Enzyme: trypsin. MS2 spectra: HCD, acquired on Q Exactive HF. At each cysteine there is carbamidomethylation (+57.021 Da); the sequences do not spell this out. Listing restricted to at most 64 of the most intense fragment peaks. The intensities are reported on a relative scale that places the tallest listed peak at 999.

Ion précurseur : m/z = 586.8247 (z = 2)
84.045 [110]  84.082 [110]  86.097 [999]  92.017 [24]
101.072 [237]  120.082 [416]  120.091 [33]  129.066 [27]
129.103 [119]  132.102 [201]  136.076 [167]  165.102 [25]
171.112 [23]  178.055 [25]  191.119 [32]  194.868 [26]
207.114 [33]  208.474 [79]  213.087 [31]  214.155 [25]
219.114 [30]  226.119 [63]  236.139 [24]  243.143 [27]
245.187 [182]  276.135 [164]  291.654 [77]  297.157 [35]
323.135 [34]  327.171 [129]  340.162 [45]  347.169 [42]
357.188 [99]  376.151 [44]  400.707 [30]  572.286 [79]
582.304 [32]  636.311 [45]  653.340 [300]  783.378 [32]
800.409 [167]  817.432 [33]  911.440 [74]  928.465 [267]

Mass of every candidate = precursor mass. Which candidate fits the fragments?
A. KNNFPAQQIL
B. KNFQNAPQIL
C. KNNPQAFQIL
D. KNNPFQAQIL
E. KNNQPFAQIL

C
b and y ions matched in the spectrum: 7 for A, 6 for B, 11 for C, 7 for D and 9 for E.

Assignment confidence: 99%
Assigned peaks:
132.10  y1
245.19  y2
243.14  b2
357.19  b3
582.30  b5
291.65  b5++
653.34  b6
327.17  b6++
800.41  b7
400.71  b7++
928.47  b8
226.12  b2-NH3
340.16  b3-NH3
636.31  b6-NH3
783.38  b7-NH3
911.44  b8-NH3
191.12  int AF-CO
219.11  int AF
276.14  int FQ
297.16  int PQA
347.17  int QAF
572.29  int PQAFQ
84.05  Q-NH3 immonium
84.08  K-NH3 immonium
86.10  L/I immonium
101.07  Q immonium
120.08  F immonium